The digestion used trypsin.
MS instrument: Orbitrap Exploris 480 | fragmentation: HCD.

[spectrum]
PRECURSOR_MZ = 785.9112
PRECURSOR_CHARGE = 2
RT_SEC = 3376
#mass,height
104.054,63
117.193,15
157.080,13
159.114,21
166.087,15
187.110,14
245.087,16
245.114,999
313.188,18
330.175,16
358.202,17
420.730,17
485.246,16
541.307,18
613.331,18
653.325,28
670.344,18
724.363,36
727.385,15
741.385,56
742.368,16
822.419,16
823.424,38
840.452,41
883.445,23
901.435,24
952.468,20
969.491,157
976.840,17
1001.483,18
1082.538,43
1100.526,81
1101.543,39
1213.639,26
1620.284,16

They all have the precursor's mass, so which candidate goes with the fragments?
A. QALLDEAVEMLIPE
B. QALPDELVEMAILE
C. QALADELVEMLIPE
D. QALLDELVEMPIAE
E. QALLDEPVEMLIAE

Answer: A (QALLDEAVEMLIPE).

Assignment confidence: 99%
Ion assignments: 104.054 [immonium M]; 245.114 [y_2+]; 313.188 [b_3+]; 358.202 [y_3+]; 541.307 [b_5+]; 653.325 [b_6-NH3+]; 670.344 [b_6+]; 724.363 [b_7-NH3+]; 741.385 [b_7+]; 823.424 [b_8-NH3+]; 840.452 [b_8+]; 952.468 [b_9-NH3+]; 969.491 [b_9+]; 1082.538 [b_10-H2O+]; 1100.526 [b_10+]